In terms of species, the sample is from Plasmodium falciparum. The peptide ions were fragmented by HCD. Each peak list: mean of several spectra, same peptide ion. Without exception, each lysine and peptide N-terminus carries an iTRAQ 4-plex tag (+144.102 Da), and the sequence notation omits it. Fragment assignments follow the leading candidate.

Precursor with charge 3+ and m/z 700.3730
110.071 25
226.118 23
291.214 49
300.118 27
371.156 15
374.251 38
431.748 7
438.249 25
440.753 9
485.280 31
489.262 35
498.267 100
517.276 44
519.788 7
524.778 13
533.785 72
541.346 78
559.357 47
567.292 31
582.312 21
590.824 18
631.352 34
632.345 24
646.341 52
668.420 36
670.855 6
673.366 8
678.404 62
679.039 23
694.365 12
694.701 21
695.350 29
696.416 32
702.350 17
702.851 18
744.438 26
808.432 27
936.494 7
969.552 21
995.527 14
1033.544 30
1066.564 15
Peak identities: 291.214 -> y1 +K, 438.249 -> y2 +M(ox), 567.292 -> y3 +E, 695.350 -> y4 +Q, 808.432 -> y5 +I, 936.494 -> y6 +Q, 1033.544 -> y7 +P, 517.276 -> y7^2, 702.350 -> y11^2, 559.357 -> b4, 696.416 -> b5 +H, 440.753 -> b7^2 +PS, 995.527 -> b8 +D, 498.267 -> b8^2, 1066.564 -> b9 +A, 533.785 -> b9^2, 582.312 -> b10^2 +P, 646.341 -> b11^2 +Q, 374.251 -> y2-CH4SO, 631.352 -> y4-CH4SO, 744.438 -> y5-CH4SO, 969.552 -> y7-CH4SO, 485.280 -> y7-CH4SO^2, 541.346 -> b4-H2O, 678.404 -> b5-H2O, 431.748 -> b7-H2O^2, 489.262 -> b8-H2O^2, 524.778 -> b9-H2O^2, 668.420 -> a5, 679.039 -> parent-CH4SO^3, 694.365 -> parent-H2O^3, 694.701 -> parent-NH3^3, 226.118 -> int PQ, 300.118 -> int PSD, 371.156 -> int PSDA, 110.071 -> imm(H), 632.345 -> y4-CH4SO+i, 702.851 -> y11^2+i
Putative peptide: LTLSHPSDAPQIQEM(ox)K
Certainty: almost certain
Elemental formula: C85[13C]6H151N23[15N]2O29S
Calculated monoisotopic mass: 2098.0972 Da
Backbone bonds with an ion: 11 of 15
Residues the ladder does not order: L1-S4, P6-S7